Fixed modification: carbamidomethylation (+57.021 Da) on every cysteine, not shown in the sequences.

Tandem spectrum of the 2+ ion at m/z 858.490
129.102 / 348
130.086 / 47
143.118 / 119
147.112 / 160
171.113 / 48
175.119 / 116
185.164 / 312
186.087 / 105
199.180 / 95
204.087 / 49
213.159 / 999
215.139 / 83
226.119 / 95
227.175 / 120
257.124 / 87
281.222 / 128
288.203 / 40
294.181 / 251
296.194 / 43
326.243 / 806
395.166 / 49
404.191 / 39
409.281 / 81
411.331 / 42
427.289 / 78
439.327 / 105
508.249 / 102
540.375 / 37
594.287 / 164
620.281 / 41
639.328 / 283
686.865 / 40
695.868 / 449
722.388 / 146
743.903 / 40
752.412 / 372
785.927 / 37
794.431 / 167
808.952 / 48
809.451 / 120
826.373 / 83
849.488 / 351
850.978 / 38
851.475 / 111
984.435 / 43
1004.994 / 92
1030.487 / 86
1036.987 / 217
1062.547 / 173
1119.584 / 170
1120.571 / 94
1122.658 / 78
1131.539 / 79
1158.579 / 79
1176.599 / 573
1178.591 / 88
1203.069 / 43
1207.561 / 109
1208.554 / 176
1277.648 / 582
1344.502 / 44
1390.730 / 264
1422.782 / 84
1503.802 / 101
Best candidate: VLILTGGPDKKGNEFK
Estimated probability: 99%
Mods: none | Calculated monoisotopic mass: 1714.9618 Da
Fragment annotation: 129.10 y1-H2O, 130.09 y1-NH3, 147.11 y1, 185.16 a2, 199.18 int(LI-CO), 213.16 b2, 215.14 int(LT), 227.18 int(LI), 294.18 y2, 326.24 b3, 411.33 a4, 439.33 b4, 540.38 b5, 594.29 y5, 639.33 y12++, 686.87 y13-H2O++, 695.87 y13++, 722.39 y6, 743.90 y14-NH3++, 752.41 y14++, 808.95 y15++, 849.49 precursor-H2O++, 1062.55 y9, 1119.58 y10, 1158.58 y11-H2O, 1176.60 y11, 1277.65 y12, 1390.73 y13, 1422.78 b14, 1503.80 y14

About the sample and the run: Enzymatic digestion was performed using trypsin.